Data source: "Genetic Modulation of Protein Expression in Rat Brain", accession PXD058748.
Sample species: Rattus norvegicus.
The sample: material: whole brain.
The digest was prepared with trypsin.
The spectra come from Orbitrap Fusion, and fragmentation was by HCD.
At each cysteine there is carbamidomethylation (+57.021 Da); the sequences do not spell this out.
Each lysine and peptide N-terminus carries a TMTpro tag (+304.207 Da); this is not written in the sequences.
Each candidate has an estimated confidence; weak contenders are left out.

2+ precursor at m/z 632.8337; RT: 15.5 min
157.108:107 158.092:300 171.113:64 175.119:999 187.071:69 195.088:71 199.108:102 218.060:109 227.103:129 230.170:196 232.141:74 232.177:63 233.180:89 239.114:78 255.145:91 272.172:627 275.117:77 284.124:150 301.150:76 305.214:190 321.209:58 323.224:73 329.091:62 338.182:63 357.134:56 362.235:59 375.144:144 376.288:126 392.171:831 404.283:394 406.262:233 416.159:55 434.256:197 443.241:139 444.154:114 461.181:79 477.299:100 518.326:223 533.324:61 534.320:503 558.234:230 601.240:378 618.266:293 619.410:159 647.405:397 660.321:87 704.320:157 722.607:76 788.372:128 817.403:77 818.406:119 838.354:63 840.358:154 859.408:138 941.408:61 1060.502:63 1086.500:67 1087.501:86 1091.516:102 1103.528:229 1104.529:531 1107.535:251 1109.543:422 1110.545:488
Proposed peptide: TAGLPEGCR
Confidence: 98%
Modifications: only the fixed ones
Chemical formula: C46[13C]7H90N14[15N]2O17S
Precursor error: -3.0 ppm
Intensity explained: 43%
Bonds covered: 6 of 8
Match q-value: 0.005
Protein match: Ubiquitin carboxyl-terminal hydrolase 10 (Usp10, Q3KR59)
Position in protein: 236-244
Species: Rattus norvegicus
Precursor neutral mass: 1263.653 Da
Order taken from the database: P5-E6, G7-C8
Assignments:
y1: 175.12
y3: 392.17
b3: 534.32
b4: 647.41
y5-NH3: 601.24
y1-NH3: 158.09
y5: 618.27
b1: 406.26
cleaved tag: 305.21
a4: 619.41
PEG internal: 284.12
y3-NH3: 375.14
y8: 859.41
y7: 788.37
PEGC internal: 444.15
y1-H2O: 157.11
b2: 477.30